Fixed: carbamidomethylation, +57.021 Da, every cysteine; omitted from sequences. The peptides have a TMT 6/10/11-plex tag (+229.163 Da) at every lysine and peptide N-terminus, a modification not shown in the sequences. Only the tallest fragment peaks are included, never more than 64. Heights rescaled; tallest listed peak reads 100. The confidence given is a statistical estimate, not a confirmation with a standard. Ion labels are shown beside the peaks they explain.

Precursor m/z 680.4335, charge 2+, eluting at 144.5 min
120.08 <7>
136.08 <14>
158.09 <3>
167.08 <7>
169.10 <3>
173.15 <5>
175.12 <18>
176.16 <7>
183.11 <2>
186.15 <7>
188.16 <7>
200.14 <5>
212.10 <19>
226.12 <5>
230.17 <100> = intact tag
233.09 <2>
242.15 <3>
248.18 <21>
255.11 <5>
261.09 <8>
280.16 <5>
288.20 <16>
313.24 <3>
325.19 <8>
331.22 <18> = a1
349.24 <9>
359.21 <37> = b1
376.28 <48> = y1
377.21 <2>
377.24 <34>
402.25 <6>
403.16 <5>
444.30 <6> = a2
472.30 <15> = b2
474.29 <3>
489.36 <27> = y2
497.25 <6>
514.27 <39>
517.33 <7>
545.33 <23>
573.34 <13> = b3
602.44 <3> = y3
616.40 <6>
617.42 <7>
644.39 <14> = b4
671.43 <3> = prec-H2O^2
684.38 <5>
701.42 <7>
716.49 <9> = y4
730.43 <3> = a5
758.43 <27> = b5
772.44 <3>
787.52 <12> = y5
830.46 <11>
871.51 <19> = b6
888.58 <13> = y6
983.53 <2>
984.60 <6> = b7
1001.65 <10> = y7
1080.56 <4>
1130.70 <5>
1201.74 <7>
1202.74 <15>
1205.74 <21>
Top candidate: EITANILK
How sure: 99%
Theoretical neutral mass: 1358.8539 Da
Error: -1.1 ppm
Cleavages seen: 7 of 7
Species: Homo sapiens
Precursor neutral mass: 1358.852 Da
Termini: one end was not made by the enzyme
Residues the ladder does not order: none

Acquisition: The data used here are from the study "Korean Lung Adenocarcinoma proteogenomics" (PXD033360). Organism(s): Homo sapiens. Digest: trypsin. Peptides were fragmented with HCD and the spectra were recorded on Q Exactive.